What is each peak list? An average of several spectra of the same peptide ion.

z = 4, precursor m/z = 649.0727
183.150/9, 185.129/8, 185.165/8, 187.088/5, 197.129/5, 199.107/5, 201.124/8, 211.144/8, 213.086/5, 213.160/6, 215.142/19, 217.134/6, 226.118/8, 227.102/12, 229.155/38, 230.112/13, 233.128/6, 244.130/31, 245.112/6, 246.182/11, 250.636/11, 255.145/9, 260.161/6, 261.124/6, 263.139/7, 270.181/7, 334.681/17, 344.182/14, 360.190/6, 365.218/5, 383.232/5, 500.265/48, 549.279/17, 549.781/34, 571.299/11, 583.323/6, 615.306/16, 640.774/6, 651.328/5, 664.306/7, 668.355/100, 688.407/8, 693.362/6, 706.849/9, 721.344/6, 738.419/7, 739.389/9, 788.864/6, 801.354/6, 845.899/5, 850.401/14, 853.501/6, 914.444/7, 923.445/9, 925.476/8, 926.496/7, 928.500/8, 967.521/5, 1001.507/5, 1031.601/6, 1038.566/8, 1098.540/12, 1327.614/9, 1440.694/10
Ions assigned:
m/z 500.265: y4
m/z 250.636: y4 2+
m/z 571.299: y5
m/z 668.355: y6
m/z 334.681: y6 2+
m/z 739.389: y7
m/z 925.476: y8
m/z 185.129: b2
m/z 1327.614: b13
m/z 664.306: b13 2+
m/z 1440.694: b14
m/z 255.145: y2-NH3
m/z 651.328: y6-NH3
m/z 270.181: internal GLV
Sequence: ALGNFGVDHMLDGLVEWAPAPMPR [probable]
Mods: none
Molecular formula: C117H177N31O32S2
Bond coverage: 8 of 23
Protein: Peptide chain release factor RF3 (prfC, P0A7I4)
Order taken from the database: A1-L2, G3-G13, V15-E16, P21-R24

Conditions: In terms of species, the sample is from Escherichia coli. Which fragmentation method? HCD.